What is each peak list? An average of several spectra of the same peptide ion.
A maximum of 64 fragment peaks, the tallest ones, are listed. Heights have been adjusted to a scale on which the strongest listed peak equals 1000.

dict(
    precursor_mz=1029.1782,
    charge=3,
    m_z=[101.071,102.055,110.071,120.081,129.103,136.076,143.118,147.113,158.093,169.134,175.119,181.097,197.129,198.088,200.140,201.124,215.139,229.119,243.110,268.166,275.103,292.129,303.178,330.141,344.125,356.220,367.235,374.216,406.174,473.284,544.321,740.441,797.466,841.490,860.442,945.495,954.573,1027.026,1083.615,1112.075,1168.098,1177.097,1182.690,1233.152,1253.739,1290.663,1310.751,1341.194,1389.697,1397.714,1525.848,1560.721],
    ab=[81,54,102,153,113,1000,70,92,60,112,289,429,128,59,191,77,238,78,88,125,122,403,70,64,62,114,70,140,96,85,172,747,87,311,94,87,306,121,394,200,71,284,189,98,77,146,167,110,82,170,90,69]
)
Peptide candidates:
#1 YQNTNIEGIYAVGDNTGAVELTPVAVAAGR and a sodium ion in place of a proton (+21.982 Da), position not fixed by the fragments | 99%
From protein: Glutathione reductase (gor, P06715) | Location: 290-319
Annotated peaks: 101.071 [imm Q]; 102.055 [imm E]; 136.076 [imm Y]; 158.093 [y1-NH3]; 169.134 [int. PV-CO]; 175.119 [y1]; 197.129 [int. PV]; 201.124 [int. VE-CO]; 215.139 [int. LT]; 229.119 [int. VE]; 243.110 [int. QN]; 268.166 [int. PVA]; 275.103 [b2-NH3]; 292.129 [b2]; 303.178 [y3]; 330.141 [int. NTN]; 367.235 [int. PVAV]; 374.216 [y4]; 406.174 [b3]; 473.284 [y5]; 544.321 [y6]; 740.441 [y8]; 841.490 [y9]; 860.442 [y18++]; 945.495 [y20++]; 954.573 [y10]; 1027.026 [y21++]; 1083.615 [y11]; 1112.075 [y23++]; 1168.098 [y24-NH3++]; 1182.690 [y12]; 1233.152 [y25++]; 1253.739 [y13]; 1310.751 [y14]; 1397.714 [y28++]; 1525.848 [y16]; 1560.721 [b14]

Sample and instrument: Sampled organism(s): Escherichia coli. Fragmentation type: HCD.